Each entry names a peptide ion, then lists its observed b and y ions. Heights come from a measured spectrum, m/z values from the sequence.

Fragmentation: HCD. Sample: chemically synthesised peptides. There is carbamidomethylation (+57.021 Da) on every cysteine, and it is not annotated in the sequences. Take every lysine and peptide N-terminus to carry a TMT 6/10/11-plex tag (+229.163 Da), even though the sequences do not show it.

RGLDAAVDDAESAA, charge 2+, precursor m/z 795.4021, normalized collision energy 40
161.09 7 y2
248.12 2 y3
386.27 5 b1
443.29 3 b2
456.78 12 b7(2+)
514.29 39 b8(2+)
556.38 2 b3
571.80 100 b9(2+)
607.32 16 b10(2+)
671.40 23 b4
671.84 8 b11(2+)
715.36 2 b12(2+)
742.44 6 b5
813.48 12 b6
912.55 3 b7
1027.57 6 b8
1142.60 12 b9
1213.64 2 b10
1342.68 1 b11

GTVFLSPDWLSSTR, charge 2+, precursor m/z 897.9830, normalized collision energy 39
175.12 28 y1
276.17 7 y2
287.19 20 b1
363.20 7 y3
388.24 49 b2
450.23 10 y4
487.31 53 b3
563.31 7 y5
634.38 59 b4
747.46 37 b5
749.39 100 y6
834.49 34 b6
864.42 3 y7
961.47 14 y8
1046.57 31 b8
1048.51 15 y9
1161.59 9 y10
1232.65 3 b9
1308.66 10 y11
1345.74 2 b10
1407.73 4 y12
1508.77 1 y13
1620.85 1 b13

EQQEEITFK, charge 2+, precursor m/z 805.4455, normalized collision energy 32
359.21 76 b1
376.28 65 y1
487.27 46 b2
523.34 54 y2
615.33 34 b3
624.39 87 y3
737.48 46 y4
744.37 49 b4
866.52 40 y5
873.42 100 b5
986.50 66 b6
995.56 35 y6
1087.55 43 b7
1123.62 23 y7
1234.62 30 b8
1251.68 34 y8

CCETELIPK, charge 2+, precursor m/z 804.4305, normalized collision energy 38
376.28 16 y1
390.20 12 b1
473.33 100 y2
550.23 6 b2
586.41 8 y3
679.27 11 b3
699.50 3 y4
780.32 6 b4
828.54 2 y5
909.36 41 b5
929.59 2 y6
1022.45 40 b6
1135.53 20 b7